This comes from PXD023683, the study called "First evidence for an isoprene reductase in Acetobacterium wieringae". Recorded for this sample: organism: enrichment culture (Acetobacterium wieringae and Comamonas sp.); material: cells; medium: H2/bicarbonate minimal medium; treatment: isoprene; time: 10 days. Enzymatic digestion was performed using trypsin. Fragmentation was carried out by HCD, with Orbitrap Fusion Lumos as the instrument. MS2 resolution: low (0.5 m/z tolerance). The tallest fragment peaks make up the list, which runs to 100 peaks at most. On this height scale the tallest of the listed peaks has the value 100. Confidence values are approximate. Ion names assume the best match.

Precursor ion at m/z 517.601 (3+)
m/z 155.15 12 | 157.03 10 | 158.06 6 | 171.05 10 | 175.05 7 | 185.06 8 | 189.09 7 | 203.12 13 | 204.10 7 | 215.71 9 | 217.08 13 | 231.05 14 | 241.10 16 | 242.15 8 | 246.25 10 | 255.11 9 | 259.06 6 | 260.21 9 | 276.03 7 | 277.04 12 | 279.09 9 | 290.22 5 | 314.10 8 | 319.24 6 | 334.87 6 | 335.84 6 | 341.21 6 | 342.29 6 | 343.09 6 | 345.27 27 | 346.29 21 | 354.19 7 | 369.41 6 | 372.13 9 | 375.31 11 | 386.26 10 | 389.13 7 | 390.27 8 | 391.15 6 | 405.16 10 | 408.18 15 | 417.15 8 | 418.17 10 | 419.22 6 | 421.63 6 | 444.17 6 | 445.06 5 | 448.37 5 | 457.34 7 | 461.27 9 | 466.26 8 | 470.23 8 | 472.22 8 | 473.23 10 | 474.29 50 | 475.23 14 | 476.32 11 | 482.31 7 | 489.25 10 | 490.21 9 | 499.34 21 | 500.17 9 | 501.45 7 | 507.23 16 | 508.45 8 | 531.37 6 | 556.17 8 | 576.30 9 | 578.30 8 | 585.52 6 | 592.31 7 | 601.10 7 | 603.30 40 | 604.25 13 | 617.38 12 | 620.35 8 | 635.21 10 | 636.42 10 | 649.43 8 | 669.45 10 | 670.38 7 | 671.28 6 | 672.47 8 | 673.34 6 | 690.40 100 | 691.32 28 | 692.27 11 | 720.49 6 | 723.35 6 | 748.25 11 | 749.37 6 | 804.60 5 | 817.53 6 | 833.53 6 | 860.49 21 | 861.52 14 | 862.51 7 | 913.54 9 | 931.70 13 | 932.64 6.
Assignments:
175.05  y1 +R
246.25  y2 +A
345.27  y3 +V
474.29  y4 +E
603.30  y5 +E
690.40  y6 +S
860.49  y8 +GI
231.05  b2 +VM
507.23  b4 +FE
620.35  b5 +I
489.25  b4-H2O
203.12  a2
475.23  y4 isotope
604.25  y5 isotope
First choice: VMFEIAGISEEVAR, 99%
Modifications: none; Chemical formula: C68H111N17O22S; Theoretical neutral mass: 1549.7810 Da; Intensity explained: 32%; Backbone bonds with an ion: 10 of 13; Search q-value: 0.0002; Order taken from the database: V1-M2, F3-E4, G7-I8